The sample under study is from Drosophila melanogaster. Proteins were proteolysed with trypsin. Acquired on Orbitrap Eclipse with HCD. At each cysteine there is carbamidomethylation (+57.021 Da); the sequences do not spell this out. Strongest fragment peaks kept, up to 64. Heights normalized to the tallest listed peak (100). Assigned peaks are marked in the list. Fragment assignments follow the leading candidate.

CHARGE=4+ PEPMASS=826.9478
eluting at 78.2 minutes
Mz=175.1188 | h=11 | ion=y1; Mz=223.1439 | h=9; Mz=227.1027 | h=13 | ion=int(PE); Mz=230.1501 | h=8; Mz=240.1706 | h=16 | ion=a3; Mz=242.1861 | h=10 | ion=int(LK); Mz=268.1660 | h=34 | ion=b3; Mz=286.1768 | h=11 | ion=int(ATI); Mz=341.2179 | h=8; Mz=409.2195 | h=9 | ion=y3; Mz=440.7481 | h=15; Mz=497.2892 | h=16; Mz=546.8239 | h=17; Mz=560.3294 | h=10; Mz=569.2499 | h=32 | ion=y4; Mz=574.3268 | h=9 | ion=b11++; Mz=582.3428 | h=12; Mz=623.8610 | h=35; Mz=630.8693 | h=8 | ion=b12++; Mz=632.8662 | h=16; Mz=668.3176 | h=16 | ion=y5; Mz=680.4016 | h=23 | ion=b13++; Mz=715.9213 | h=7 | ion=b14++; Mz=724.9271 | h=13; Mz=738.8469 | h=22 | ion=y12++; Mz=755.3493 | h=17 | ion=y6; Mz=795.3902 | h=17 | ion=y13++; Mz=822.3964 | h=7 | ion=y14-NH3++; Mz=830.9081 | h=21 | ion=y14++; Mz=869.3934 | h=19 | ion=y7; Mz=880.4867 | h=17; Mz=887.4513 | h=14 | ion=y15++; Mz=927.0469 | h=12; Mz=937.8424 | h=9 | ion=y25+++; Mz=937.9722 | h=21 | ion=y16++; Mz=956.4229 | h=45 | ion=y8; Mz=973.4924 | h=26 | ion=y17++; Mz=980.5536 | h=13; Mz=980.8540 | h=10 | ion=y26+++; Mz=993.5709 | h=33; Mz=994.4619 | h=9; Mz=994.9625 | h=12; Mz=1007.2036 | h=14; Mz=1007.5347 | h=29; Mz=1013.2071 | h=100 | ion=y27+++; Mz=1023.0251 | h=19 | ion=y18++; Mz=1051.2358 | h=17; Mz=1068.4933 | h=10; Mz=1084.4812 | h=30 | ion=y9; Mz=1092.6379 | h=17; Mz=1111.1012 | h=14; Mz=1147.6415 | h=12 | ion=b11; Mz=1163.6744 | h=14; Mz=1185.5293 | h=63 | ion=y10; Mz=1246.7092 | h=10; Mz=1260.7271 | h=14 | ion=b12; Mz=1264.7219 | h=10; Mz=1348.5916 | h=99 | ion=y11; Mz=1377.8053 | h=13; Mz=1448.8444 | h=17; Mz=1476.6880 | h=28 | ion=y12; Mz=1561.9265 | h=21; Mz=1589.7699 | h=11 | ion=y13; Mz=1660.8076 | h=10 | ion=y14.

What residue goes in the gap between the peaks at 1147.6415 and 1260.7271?
Difference 113.0856, in line with leucine or isoleucine (L/I) (residue mass 113.0841).

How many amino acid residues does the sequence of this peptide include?
Its length is 30 residues.

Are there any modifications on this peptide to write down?
No.

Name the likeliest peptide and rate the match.
GPLPEVAVRDLIVATIALKYTQSNSVCYAR
Confidence: 99%
Lower-ranked matches: none close

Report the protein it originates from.
Bifunctional purine biosynthesis protein ATIC (BEST:GH11240, Q9VC18), residues 406 to 435 (not unique: other genes encoding it, 1).